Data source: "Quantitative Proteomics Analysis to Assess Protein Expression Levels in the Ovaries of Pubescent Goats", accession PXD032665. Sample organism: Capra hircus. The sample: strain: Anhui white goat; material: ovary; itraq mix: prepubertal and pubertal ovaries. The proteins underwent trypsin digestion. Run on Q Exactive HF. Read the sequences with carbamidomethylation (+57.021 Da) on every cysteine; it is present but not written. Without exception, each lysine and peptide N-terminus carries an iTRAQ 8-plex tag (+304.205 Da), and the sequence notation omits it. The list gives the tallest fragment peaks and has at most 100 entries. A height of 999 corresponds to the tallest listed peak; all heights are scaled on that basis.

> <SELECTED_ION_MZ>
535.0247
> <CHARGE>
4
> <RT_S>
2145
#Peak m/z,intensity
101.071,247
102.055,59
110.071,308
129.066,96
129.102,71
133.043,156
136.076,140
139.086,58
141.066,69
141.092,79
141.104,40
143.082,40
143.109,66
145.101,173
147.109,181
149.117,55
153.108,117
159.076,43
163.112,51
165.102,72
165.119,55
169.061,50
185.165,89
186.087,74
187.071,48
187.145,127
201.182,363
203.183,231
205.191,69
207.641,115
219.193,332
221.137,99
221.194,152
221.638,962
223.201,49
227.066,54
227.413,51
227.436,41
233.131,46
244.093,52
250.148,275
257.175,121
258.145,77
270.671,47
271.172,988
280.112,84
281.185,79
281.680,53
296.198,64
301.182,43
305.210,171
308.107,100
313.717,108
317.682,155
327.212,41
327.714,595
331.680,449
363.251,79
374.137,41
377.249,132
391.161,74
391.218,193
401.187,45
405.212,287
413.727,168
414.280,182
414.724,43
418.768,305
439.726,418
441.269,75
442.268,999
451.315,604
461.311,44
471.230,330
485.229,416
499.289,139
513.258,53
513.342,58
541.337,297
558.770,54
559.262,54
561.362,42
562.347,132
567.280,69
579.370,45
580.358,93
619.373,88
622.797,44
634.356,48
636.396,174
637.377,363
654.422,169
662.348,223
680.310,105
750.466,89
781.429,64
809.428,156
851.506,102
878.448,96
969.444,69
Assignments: 451.315: y1 +K, 579.370: y2 +Q, 636.396: y3 +G, 442.268: b1 +H, 221.638: b1++, 499.289: b2 +G, 250.148: b2++, 662.348: b3 +Y, 331.680: b3++, 809.428: b4 +F, 405.212: b4++, 969.444: b5 +C, 485.229: b5++, 558.770: b6++ +F, 622.797: b7++ +Q, 680.310: b8++ +D, 561.362: y2-H2O, 562.347: y2-NH3, 281.680: y2-NH3++, 619.373: y3-NH3, 414.280: a1, 634.356: a3, 781.429: a4, 391.161: int. FQD, 101.071: Q immonium, 110.071: H immonium, 133.043: C(cam) immonium, 136.076: Y immonium, 305.210: whole tag
Sequences that fit: {"HGYFCFQDAAGQK": "99%"}
Calculated monoisotopic mass: 2136.0672 Da | Precursor mass error: +1.2 ppm | Bond coverage: 11 of 12 | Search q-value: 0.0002 | Neutral mass: 2136.070 Da | Order not fixed by the main ion series: none
Probable second peptide in the scan: HVLVTLGEK, charge 3, m/z 535.34; its peaks: 541.337: b2, 580.358: y2, 637.377: y3, 654.422: b3, 750.466: y4, 851.506: y5